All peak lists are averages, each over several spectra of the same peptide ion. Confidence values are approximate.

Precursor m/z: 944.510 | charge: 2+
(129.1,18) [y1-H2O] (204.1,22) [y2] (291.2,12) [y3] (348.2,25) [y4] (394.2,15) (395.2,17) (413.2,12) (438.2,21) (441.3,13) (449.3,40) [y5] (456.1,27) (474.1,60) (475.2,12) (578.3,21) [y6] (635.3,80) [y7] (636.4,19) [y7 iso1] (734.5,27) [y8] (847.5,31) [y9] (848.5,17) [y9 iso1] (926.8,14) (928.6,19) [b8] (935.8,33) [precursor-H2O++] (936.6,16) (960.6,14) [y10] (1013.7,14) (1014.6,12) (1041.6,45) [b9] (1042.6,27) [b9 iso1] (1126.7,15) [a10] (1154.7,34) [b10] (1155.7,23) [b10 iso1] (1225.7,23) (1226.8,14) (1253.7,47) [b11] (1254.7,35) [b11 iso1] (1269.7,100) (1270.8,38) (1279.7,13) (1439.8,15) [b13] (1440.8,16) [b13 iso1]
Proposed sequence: SLRDNQTLILVGETGSGK [99%]
PTMs: none; Calculated monoisotopic mass: 1887.0062 Da; Backbone bonds with an ion: 9 of 17; Order taken from the database: S1-L8, G17-K18

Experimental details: Sample: Zea mays. Fragmentation technique: HCD. Fragments were measured at unit resolution, so match them within 0.5 m/z.